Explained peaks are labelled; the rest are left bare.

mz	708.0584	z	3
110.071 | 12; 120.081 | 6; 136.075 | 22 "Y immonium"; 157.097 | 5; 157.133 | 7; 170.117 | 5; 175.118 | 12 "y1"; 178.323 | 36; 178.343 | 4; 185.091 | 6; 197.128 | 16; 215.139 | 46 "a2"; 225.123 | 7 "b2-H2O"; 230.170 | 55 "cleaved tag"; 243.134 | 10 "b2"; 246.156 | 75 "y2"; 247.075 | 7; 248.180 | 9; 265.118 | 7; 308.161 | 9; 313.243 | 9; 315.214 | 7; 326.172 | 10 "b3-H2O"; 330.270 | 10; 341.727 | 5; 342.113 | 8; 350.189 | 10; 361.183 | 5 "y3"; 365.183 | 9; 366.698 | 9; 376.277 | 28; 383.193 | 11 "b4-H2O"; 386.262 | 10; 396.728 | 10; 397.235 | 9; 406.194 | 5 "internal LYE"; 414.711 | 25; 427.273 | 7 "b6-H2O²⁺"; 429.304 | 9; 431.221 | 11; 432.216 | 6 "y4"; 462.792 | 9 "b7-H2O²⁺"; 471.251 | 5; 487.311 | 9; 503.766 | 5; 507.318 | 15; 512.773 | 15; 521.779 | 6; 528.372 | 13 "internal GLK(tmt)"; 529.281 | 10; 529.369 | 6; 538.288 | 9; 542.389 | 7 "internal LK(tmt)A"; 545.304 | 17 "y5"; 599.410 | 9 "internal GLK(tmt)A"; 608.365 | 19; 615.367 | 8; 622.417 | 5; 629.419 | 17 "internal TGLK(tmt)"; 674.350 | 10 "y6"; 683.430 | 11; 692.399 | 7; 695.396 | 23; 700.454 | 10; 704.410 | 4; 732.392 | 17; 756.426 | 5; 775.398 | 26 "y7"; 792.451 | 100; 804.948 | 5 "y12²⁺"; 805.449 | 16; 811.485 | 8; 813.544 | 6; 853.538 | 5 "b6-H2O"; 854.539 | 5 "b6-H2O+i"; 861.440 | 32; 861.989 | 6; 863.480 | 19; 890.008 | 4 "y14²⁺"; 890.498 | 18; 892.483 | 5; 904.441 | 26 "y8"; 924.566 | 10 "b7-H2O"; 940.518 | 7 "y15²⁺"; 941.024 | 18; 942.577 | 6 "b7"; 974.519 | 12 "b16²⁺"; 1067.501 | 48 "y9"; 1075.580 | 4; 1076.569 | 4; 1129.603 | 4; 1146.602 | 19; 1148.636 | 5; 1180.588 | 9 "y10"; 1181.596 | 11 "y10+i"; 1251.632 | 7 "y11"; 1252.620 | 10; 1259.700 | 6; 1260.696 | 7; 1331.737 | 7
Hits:
* ELTGLK(tmt)ALYETELADAR | very strong, 99%
Modifications: a TMT 6/10/11-plex tag on K6
Chemical formula: C91[13C]4H157N22[15N]O31
Monoisotopic mass: 2121.1520 Da
Precursor error: +0.6 ppm
Cleavages seen: 14 of 16
Protein match: Lamin-B1 (LMNB1, P20700)
Order taken from the database: E1-L2, G4-L5

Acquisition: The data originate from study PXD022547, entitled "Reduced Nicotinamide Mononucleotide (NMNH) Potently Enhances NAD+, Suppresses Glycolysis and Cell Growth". The biological source of the sample is Homo sapiens. Sample conditions: material: cultured cells. Peptides were generated by digestion with trypsin. Peptides were fragmented with HCD and the spectra were recorded on Orbitrap Fusion Lumos.